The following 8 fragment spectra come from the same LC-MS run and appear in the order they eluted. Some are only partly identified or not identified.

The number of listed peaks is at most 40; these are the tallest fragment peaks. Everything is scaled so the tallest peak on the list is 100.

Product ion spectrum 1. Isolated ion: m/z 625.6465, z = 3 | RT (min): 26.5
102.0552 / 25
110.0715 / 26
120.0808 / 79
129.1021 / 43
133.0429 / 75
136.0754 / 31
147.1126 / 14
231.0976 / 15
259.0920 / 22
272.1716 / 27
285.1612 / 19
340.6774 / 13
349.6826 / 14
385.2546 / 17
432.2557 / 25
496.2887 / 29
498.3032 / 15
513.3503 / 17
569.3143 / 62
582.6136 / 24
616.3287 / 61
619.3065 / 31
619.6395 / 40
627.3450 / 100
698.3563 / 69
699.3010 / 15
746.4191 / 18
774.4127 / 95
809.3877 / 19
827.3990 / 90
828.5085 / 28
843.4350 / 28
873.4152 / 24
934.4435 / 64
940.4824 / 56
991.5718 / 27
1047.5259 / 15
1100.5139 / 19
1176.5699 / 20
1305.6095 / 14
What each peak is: 147.1126 [y1 +K] | 432.2557 [y3 +RE] | 569.3143 [y4 +H] | 285.1612 [y4²⁺] | 698.3563 [y5 +E] | 349.6826 [y5²⁺] | 827.3990 [y6 +E] | 940.4824 [y7 +L] | 1100.5139 [y8 +C[Carbamidomethyl]] | 498.3032 [b4] | 627.3450 [b5 +E] | 774.4127 [b6 +F] | 934.4435 [b7 +C[Carbamidomethyl]] | 1047.5259 [b8 +L] | 1176.5699 [b9 +E] | 1305.6095 [b10 +E] | 129.1021 [y1-H2O] | 340.6774 [y5-H2O²⁺] | 809.3877 [y6-H2O] | 746.4191 [a6] | 619.3065 [prec-H2O³⁺] | 619.6395 [prec-NH3³⁺] | 231.0976 [internal-EE-CO] | 259.0920 [internal-EE] | 102.0552 [imm(E)] | 110.0715 [imm(H)] | 120.0808 [imm(F)] | 133.0429 [imm(C(cam))]
Suggested sequence: IRDLEFC[Carbamidomethyl]LEEHREK picked at isotope +1
How sure: 0.99
PTMs: carbamidomethylation on C7 | Explained intensity: 77% | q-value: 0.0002 | Taxon: Homo sapiens | Order not fixed by the main ion series: I1-L4, R12-E13

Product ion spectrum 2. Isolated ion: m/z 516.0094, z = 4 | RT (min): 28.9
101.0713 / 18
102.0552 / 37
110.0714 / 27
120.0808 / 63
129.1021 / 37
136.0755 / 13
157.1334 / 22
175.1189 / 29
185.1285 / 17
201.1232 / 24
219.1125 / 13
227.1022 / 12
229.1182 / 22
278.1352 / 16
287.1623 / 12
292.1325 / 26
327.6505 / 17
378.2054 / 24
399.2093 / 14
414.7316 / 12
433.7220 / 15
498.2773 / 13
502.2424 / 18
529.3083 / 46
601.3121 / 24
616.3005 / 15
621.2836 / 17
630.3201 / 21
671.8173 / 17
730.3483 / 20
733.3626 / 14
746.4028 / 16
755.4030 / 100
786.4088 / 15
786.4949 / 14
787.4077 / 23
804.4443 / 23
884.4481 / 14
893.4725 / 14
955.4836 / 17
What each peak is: 529.3083 [y4] | 755.4030 [y6 +PE] | 378.2054 [y6²⁺] | 884.4481 [y7 +E] | 955.4836 [y8 +A] | 616.3005 [y10²⁺ +EF] | 502.2424 [b4] | 601.3121 [b5 +V] | 730.3483 [b6 +E] | 129.1021 [y1-H2O] | 433.7220 [y7-H2O²⁺] | 102.0552 [imm(E)] | 120.0808 [imm(F)]
Suggested sequence: C[Carbamidomethyl]KVNVEVEFAEPEPERK picked at isotope +1
How sure: 0.99
PTMs: carbamidomethylation on C1 | Explained intensity: 47% | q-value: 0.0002 | Taxon: Homo sapiens | Order not fixed by the main ion series: C1-N4, E8-F9, P12-E13, P14-K17

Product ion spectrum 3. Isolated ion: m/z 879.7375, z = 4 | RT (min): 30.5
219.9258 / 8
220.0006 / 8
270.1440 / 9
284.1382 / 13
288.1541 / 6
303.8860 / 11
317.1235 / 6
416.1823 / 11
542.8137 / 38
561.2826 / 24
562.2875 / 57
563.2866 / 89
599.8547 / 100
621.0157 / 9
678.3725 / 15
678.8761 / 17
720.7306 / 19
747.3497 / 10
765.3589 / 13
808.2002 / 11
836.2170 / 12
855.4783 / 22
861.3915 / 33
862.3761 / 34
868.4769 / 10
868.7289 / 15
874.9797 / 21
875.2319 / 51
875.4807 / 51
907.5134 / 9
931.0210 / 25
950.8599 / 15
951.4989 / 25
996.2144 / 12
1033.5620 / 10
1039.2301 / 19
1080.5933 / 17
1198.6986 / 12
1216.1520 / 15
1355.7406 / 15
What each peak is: 542.8137 [y10²⁺] | 931.0210 [y17²⁺] | 621.0157 [y17³⁺] | 1080.5933 [y20²⁺ +PTT] | 720.7306 [y20³⁺] | 855.4783 [y24³⁺] | 907.5134 [y25³⁺ +R] | 996.2144 [y27³⁺ +HE] | 288.1541 [b3 +SSI] | 951.4989 [b8] | 1355.7406 [b12] | 678.3725 [b12²⁺] | 1216.1520 [b22²⁺] | 270.1440 [b3-H2O] | 874.9797 [prec-H2O⁴⁺] | 875.2319 [prec-NH3⁴⁺] | 678.8761 [b12²⁺ iso1] | 875.4807 [prec-NH3⁴⁺ iso1]
Suggested sequence: SSILQHERPPPLPTTPTPVPREPGRKPLSSSR picked at isotope +1
How sure: 0.60

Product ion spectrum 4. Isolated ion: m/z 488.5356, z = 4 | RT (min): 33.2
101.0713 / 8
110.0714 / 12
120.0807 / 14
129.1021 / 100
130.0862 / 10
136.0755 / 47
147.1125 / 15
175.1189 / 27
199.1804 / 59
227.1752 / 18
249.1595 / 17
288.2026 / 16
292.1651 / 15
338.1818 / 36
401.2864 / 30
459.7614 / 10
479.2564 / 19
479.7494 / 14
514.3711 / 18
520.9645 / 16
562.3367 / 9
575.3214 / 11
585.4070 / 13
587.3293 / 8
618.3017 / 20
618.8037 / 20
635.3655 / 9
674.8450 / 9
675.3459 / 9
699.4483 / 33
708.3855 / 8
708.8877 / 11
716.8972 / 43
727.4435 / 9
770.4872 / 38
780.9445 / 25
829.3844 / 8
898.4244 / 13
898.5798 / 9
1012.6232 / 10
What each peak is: 175.1189 [y1 +R] | 288.2026 [y2 +I] | 401.2864 [y3 +L] | 514.3711 [y4 +L] | 585.4070 [y5 +A] | 699.4483 [y6 +N] | 770.4872 [y7 +A] | 898.5798 [y8 +K] | 1012.6232 [y9 +N] | 635.3655 [y11²⁺ +EQ] | 716.8972 [y12²⁺ +Y] | 780.9445 [y13²⁺ +K] | 520.9645 [y13³⁺] | 575.3214 [y14³⁺ +Y] | 227.1752 [b2 +IL] | 562.3367 [y10-NH3²⁺] | 708.3855 [y12-NH3²⁺] | 674.8450 [b11-NH3²⁺] | 199.1804 [a2] | 292.1651 [internal-YK] | 101.0713 [imm(Q)] | 136.0755 [imm(Y)] | 675.3459 [b11-NH3²⁺ iso1] | 708.8877 [y12-NH3²⁺ iso1]
Suggested sequence: ILYKYEQNKANALLIR picked at isotope +1
How sure: 0.99
PTMs: none | Explained intensity: 60% | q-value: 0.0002 | Taxon: Homo sapiens | Order not fixed by the main ion series: E6-Q7

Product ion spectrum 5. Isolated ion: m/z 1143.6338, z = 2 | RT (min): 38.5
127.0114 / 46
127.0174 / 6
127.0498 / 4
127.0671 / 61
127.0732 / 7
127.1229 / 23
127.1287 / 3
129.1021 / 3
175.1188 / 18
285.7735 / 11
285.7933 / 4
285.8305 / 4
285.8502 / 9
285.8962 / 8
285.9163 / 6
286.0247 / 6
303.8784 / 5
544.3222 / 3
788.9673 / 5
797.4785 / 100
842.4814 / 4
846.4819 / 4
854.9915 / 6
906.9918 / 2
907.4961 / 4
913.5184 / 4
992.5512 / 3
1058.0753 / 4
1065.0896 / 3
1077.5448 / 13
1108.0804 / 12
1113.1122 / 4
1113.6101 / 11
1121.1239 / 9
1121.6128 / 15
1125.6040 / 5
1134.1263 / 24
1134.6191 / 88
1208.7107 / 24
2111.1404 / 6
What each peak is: 175.1188 [y1 +R] | 544.3222 [y5] | 842.4814 [y9] | 913.5184 [y10 +A] | 1208.7107 [y13 +PVV] | 797.4785 [y16²⁺ +KTR] | 854.9915 [y17²⁺ +D] | 992.5512 [y20²⁺ +GAF] | 1058.0753 [y21²⁺ +M] | 1077.5448 [b10] | 2111.1404 [b22] | 788.9673 [y16-NH3²⁺] | 846.4819 [y17-NH3²⁺] | 1134.1263 [prec-H2O²⁺] | 1134.6191 [prec-NH3²⁺]
Suggested sequence: VAMGAFDKTRPVVAAGAVGLAQR picked at isotope +1
How sure: 0.90
PTMs: none | Explained intensity: 53% | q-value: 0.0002 | Taxon: Homo sapiens | Order not fixed by the main ion series: V1-A2, G4-F6, K8-R10, P11-V13, A15-V18, G19-Q22

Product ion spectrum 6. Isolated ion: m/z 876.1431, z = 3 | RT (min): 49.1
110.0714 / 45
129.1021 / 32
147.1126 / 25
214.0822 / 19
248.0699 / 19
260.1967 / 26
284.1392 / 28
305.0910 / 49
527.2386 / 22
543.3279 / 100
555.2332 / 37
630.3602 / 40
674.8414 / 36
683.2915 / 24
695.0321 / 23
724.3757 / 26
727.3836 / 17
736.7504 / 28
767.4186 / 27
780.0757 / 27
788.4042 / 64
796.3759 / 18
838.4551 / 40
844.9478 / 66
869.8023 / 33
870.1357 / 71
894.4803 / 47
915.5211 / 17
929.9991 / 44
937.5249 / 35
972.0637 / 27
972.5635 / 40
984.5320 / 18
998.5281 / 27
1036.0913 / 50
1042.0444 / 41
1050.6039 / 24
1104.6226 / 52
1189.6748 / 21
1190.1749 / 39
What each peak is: 147.1126 [y1 +K] | 260.1967 [y2 +L] | 543.3279 [y4 +PW] | 630.3602 [y5 +S] | 767.4186 [y6 +H] | 838.4551 [y7 +A] | 937.5249 [y8 +V] | 1050.6039 [y9 +L] | 915.5211 [y16²⁺] | 972.0637 [y17²⁺ +L] | 1036.0913 [y18²⁺ +Q] | 1104.6226 [y19²⁺ +H] | 1189.6748 [y21²⁺ +GL] | 248.0699 [b2 +SC[Carbamidomethyl]] | 305.0910 [b3 +G] | 555.2332 [b5 +LH] | 683.2915 [b6 +Q] | 796.3759 [b7 +L] | 674.8414 [b12²⁺] | 724.3757 [b13²⁺ +V] | 788.4042 [b14²⁺ +Q] | 844.9478 [b15²⁺ +L] | 894.4803 [b16²⁺ +V] | 929.9991 [b17²⁺ +A] | 998.5281 [b18²⁺ +H] | 1042.0444 [b19²⁺ +S] | 129.1021 [y1-H2O] | 527.2386 [a5] | 869.8023 [prec-H2O³⁺] | 870.1357 [prec-NH3³⁺] | 284.1392 [internal-PW] | 110.0714 [imm(H)] | 972.5635 [y17²⁺ iso1] | 1190.1749 [y21²⁺ iso1]
Suggested sequence: SC[Carbamidomethyl]GLHQLLRGPEVQLVAHSPWLK picked at isotope +1
How sure: 0.99
PTMs: carbamidomethylation on C2 | Explained intensity: 91% | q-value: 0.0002 | Order not fixed by the main ion series: S1-C2, L8-E12, P20-W21

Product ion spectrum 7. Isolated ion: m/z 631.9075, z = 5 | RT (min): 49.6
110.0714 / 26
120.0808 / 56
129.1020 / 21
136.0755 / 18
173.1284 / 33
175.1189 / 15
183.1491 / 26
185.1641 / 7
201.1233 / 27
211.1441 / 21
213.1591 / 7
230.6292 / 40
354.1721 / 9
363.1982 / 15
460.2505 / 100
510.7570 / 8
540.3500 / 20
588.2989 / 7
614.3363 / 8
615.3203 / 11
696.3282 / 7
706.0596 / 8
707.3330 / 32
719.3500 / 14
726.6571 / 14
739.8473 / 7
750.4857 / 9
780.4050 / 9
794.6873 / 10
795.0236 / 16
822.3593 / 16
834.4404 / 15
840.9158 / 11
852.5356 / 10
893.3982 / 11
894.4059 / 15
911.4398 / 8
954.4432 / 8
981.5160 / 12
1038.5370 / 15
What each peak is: 175.1189 [y1 +R] | 363.1982 [y3 +TS] | 460.2505 [y4 +P] | 230.6292 [y4²⁺] | 834.4404 [y8] | 981.5160 [y9 +F] | 1038.5370 [y10 +G] | 588.2989 [y11²⁺ +H] | 201.1233 [b2 +IS] | 173.1284 [a2] | 183.1491 [internal-PL-CO] | 211.1441 [internal-PL] | 110.0714 [imm(H)] | 120.0808 [imm(F)]
Suggested sequence: ISPLFGHLDM[Oxidation]HSGAQSGPMHGFGFGLPTSR picked at isotope +1
How sure: 0.40
Next best: ISPLFGHLDMHSGAQSGPM[Oxidation]HGFGFGLPTSR picked at isotope +1, probability 0.40
The peaks do not settle the modification site.

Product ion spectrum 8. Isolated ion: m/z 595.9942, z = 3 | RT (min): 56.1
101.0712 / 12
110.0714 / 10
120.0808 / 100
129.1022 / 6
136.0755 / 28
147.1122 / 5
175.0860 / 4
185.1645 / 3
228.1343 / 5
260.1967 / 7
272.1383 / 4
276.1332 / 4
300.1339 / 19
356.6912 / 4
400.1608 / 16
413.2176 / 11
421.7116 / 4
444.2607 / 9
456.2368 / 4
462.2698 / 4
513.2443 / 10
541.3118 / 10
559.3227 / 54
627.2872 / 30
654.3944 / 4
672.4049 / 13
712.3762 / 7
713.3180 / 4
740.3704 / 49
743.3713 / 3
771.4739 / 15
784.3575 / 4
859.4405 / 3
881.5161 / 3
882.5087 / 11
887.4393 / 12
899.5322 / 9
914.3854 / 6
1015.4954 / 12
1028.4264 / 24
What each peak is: 147.1122 [y1 +K] | 260.1967 [y2 +L] | 462.2698 [y3 +W[Oxidation]] | 559.3227 [y4 +P] | 672.4049 [y5 +L] | 771.4739 [y6 +V] | 899.5322 [y7 +Q] | 400.1608 [b3 +DFH] | 513.2443 [b4 +I] | 627.2872 [b5 +N] | 740.3704 [b6 +L] | 887.4393 [b7 +F] | 1015.4954 [b8 +Q] | 129.1022 [y1-H2O] | 444.2607 [y3-H2O] | 541.3118 [y4-H2O] | 882.5087 [y7-NH3] | 712.3762 [a6] | 859.4405 [a7] | 228.1343 [internal-IN] | 272.1383 [internal-PW[Oxidation]-CO] | 276.1332 [internal-FQ] | 300.1339 [internal-PW[Oxidation]] | 413.2176 [internal-LPW[Oxidation]] | 101.0712 [imm(Q)] | 110.0714 [imm(H)] | 120.0808 [imm(F)]
Suggested sequence: DFHINLFQVLPW[Oxidation]LK
How sure: 0.75

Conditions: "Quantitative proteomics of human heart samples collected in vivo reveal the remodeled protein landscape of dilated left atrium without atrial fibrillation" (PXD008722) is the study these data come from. Organism of origin: Homo sapiens. Experimental condition: material: right atrium biopsy; clinical group: mitral valve regurgitation; fraction: 6. The enzyme used for digestion was trypsin. Spectra were acquired by HCD fragmentation; the instrument was Q Exactive.